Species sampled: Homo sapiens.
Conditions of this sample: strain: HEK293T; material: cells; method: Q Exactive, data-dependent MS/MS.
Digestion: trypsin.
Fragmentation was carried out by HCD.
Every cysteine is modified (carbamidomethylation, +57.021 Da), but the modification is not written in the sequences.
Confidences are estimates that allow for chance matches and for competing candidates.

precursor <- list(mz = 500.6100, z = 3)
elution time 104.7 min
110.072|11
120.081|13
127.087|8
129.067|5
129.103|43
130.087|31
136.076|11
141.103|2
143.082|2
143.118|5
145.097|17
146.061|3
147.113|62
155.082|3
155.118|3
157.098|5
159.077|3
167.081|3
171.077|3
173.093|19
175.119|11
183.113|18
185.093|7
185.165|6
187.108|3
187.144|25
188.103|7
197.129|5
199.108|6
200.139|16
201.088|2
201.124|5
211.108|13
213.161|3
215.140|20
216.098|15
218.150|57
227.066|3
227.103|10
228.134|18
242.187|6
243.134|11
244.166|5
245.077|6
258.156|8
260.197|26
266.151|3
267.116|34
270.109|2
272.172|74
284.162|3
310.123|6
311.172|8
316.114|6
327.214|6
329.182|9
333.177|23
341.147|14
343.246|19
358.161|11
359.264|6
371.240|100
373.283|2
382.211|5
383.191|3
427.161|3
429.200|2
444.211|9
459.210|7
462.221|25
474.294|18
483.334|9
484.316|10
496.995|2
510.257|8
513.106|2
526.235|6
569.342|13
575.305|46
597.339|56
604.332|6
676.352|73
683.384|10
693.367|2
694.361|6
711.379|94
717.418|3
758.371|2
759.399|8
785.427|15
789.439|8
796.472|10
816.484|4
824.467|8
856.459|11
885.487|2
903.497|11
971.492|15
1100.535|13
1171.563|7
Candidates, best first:
  RTLPENLTLEDAK (prob. 99%)
Elemental formula: C64H110N18O23
Calculated mass: 1498.7991 Da
Precursor mass error: +6.0 ppm
Bonds covered: 10 of 12
From protein: Histone acetyltransferase KAT2A (KAT2A, Q92830)
Taxon: Homo sapiens
Observed mass: 1498.808 Da
Residues the ladder does not order: R1-T2, P4-E5
Interpreted peaks:
147.11,y1
218.15,y2
333.18,y3
462.22,y4
575.31,y5
676.35,y6
789.44,y7
258.16,b2
371.24,b3
597.34,b5
711.38,b6
824.47,b7
129.10,y1-H2O
130.09,y1-NH3
200.14,y2-H2O
201.12,y2-NH3
444.21,y4-H2O
693.37,b6-H2O
343.25,a3
569.34,a5
683.38,a6
796.47,a7
187.14,int TL-CO
197.13,int TL-H2O
199.11,int PE-CO
215.14,int TL
227.07,int ED-H2O
227.10,int PE
228.13,int NL
243.13,int LE
245.08,int ED
311.17,int NLT-H2O
316.11,int EDA
329.18,int NLT
341.15,int PEN
358.16,int LED
429.20,int LEDA
459.21,int TLED